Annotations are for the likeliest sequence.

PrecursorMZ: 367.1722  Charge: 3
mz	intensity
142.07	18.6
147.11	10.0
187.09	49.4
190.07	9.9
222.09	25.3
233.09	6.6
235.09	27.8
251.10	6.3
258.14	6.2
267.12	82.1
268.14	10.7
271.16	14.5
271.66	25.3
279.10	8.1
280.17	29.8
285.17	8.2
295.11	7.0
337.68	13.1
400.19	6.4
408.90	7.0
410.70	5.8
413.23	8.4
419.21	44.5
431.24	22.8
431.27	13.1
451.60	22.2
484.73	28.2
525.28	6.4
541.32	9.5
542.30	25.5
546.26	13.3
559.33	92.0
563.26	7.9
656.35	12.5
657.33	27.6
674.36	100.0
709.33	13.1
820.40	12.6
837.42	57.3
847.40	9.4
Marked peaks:
147.11 y_1 +K
431.27 y_3 +RQ
559.33 y_4 +Q
280.17 y_4^2
674.36 y_5 +D
337.68 y_5^2
837.42 y_6 +Y
419.21 y_6^2
484.73 y_7^2 +M
258.14 y_2-17
541.32 y_4-18
542.30 y_4-17
271.66 y_4-17^2
656.35 y_5-18
657.33 y_5-17
820.40 y_6-17
410.70 y_6-17^2
235.09 a_2
251.10 int(YD-28)
267.12 int(MY-28)
279.10 int(YD)
285.17 int(QR)
295.11 int(MY)
400.19 int(DQR)
413.23 int(QRQ)
563.26 int(YDQR)
Call: MMYDQRQK
Certainty: 99%
Other candidates: none
PTMs: none
Chemical formula: C45H74N14O14S2
Theoretical neutral mass: 1098.4950 Da
Mass error: -0.2 ppm
Intensity explained: 75%
Neutral mass: 1098.495 Da
Residues whose order the peaks leave open: R6-Q7

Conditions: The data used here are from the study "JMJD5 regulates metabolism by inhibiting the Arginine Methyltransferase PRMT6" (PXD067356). The study's record names Homo sapiens and Mus musculus. The study asks how the dioxygenase JMJD5 acts on its targets and identifies arginine hydroxylation of ISY1, which then inhibits PRMT6. These runs analyse ISY1 in the presence of wild-type or catalytically dead JMJD5, in triplicate, presumably to detect the JMJD5-dependent hydroxylation. The sample: genotype: JMJD5 catalytically dead mutant. The digestion used trypsin. Instrument and fragmentation method: Orbitrap Fusion Lumos, HCD.